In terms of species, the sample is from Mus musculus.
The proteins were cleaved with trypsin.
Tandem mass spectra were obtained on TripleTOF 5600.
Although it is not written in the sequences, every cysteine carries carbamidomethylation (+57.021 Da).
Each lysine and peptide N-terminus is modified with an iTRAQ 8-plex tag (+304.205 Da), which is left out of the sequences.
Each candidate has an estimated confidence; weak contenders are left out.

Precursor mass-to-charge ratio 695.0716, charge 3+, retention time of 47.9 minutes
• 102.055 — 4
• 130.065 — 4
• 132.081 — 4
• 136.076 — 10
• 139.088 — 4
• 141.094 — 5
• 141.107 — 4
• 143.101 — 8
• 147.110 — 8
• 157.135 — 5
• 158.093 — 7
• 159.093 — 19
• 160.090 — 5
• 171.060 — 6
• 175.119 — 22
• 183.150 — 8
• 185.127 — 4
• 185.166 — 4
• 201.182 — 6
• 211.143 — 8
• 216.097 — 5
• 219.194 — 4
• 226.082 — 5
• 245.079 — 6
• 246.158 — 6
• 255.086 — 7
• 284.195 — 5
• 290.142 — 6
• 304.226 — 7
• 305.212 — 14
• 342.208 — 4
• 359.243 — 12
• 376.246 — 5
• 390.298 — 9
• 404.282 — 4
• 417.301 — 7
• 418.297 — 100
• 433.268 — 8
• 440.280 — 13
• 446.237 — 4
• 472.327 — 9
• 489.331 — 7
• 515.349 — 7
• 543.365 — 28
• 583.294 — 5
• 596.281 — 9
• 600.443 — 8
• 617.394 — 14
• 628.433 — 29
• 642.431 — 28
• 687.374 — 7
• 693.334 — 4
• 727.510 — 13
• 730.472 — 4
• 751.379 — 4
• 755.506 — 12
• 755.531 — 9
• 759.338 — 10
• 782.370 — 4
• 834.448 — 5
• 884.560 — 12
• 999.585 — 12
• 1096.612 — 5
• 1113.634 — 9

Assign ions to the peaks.
mz,ion
175.119,y1 +R
246.158,y2 +A
359.243,y3 +I
472.327,y4 +I
543.365,y5 +A
642.431,y6 +V
755.506,y7 +L
884.560,y8 +E
999.585,y9 +D
1113.634,y10 +N
418.297,b1 +L
515.349,b2 +P
628.433,b3 +I
727.510,b4 +V
158.093,y1-NH3
342.208,y3-NH3
1096.612,y10-NH3
390.298,a1
600.443,a3
157.135,internal-AI-CO
183.150,internal-PI-CO
185.127,internal-AI
211.143,internal-PI
245.079,internal-DE
102.055,imm. E
305.212,whole tag

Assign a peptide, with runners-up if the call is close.
LPIVNENDELVAIIAR - 0.95

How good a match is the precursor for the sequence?
Calculated m/z 695.0737 implies an error of -3.0 ppm.

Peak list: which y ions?
y1, y2, y3, y4, y5, y6, y7, y8, y9 and y10.

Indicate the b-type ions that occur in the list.
b1, b2, b3 and b4.

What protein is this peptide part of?
Inosine-5'-monophosphate dehydrogenase 2 (Impdh2, P24547), residues 209 to 224.